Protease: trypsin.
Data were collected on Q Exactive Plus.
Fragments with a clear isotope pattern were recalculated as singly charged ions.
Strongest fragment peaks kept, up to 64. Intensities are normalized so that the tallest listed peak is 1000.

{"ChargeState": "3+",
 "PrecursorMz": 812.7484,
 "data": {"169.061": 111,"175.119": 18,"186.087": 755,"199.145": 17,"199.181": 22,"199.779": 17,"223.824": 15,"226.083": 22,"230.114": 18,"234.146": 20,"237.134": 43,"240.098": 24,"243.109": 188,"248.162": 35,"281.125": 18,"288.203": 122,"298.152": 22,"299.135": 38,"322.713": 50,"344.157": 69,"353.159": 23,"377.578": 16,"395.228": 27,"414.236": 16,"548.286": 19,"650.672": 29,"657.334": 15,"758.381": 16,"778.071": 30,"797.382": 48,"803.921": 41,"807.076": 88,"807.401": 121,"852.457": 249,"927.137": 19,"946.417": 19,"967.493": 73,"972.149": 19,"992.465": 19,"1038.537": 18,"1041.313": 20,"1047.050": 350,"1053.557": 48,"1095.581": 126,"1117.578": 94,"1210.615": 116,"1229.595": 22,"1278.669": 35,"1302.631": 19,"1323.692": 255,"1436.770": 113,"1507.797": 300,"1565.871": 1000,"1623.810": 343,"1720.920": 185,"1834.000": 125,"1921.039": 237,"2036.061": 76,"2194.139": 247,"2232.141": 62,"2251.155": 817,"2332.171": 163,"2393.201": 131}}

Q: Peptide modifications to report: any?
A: No modification to report.

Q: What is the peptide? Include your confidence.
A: NAGTGDSINVAIIDKDGYRELSK, 0.99

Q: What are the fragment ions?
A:
- 169.061: b2-NH3
- 186.087: b2
- 226.083: b3-NH3
- 230.114: int AGT
- 234.146: y2
- 243.109: b3
- 344.157: b4
- 414.236: int SINV
- 548.286: y9++
- 807.076: parent-NH3+++
- 852.457: y7
- 967.493: y8
- 1038.537: y19-NH3++
- 1047.050: y19++
- 1095.581: y9
- 1117.578: y21-NH3++
- 1210.615: y10
- 1323.692: y11
- 1436.770: y12
- 1507.797: y13
- 1623.810: b17-H2O
- 1720.920: y15
- 1834.000: y16
- 1921.039: y17
- 2036.061: y18
- 2194.139: y20
- 2251.155: y21

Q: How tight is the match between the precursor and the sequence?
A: The mass error is -2.4 ppm, as the calculated m/z is 812.7504.